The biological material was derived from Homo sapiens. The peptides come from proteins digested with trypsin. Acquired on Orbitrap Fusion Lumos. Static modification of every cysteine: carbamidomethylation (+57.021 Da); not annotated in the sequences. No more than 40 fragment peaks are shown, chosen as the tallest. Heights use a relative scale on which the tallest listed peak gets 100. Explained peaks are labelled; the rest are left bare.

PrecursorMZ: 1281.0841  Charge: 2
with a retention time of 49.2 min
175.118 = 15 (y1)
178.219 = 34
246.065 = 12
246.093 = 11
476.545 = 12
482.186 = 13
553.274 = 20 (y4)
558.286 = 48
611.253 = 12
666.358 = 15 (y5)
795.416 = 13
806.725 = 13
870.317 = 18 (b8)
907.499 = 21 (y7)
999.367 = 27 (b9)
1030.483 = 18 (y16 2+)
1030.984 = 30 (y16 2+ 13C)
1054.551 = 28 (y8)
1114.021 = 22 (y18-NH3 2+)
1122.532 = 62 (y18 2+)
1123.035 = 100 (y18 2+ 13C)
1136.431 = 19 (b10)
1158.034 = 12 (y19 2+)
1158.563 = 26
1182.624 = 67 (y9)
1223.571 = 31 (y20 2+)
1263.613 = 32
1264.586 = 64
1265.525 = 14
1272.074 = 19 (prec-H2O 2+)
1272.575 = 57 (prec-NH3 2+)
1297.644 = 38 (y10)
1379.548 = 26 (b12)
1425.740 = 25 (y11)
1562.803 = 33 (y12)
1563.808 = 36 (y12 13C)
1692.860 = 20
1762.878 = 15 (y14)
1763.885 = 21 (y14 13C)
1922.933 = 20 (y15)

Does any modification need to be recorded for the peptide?
Modifications to report: none.

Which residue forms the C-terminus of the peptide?
Arginine, written R.

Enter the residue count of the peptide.
21 amino acid residues.

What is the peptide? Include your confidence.
DMAPSHCAEHKDQFLQLSQYR, probability 99%

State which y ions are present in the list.
y1, y4, y5, y7, y8, y9, y10, y11, y12, y14, y15, y16, y18, y19 and y20.